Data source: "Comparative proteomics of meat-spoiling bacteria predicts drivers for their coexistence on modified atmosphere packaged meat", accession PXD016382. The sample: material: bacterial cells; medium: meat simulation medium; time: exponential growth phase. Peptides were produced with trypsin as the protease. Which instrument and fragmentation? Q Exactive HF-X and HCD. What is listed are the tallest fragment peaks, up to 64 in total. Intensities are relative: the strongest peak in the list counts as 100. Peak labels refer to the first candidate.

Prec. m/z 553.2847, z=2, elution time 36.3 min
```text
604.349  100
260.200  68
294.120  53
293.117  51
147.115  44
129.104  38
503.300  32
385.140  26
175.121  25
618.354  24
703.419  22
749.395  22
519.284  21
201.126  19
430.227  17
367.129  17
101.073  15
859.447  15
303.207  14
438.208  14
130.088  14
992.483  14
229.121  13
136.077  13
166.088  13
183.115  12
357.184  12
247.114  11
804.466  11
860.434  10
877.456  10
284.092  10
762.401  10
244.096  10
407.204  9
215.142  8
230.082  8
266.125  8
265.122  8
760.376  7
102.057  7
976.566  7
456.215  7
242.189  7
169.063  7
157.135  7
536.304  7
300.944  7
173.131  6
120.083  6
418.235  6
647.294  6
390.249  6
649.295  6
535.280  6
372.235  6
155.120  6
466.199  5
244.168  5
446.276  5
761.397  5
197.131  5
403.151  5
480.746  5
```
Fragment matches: Imm-Q 101.073, y1-H2O 129.104, y1-NH3 130.088, y1 147.115, a2 201.126, b2 229.121, y3 303.207, b3 357.184, y4 418.235, y8-H2O++ 430.227, y5 519.284, y6 618.354, y7 749.395, y8-H2O 859.447, y8-NH3 860.434, y8 877.456, y9 992.483
Assignment: LDQMVTDGVK
P(correct): 0.90
Close rivals: none found
Mods: none; Chemical formula: C46H80N12O17S; Calculated monoisotopic mass: 1104.5485 Da; Mass error: +5.7 ppm; Backbone bonds with an ion: 8 of 9; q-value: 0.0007; Source protein: HlyC/CorC family transporter (CKN69_04775, A0A5F0N2G5); Species: Carnobacterium divergens; Observed mass: 1104.555 Da; Order not shown by the fragments: G8-V9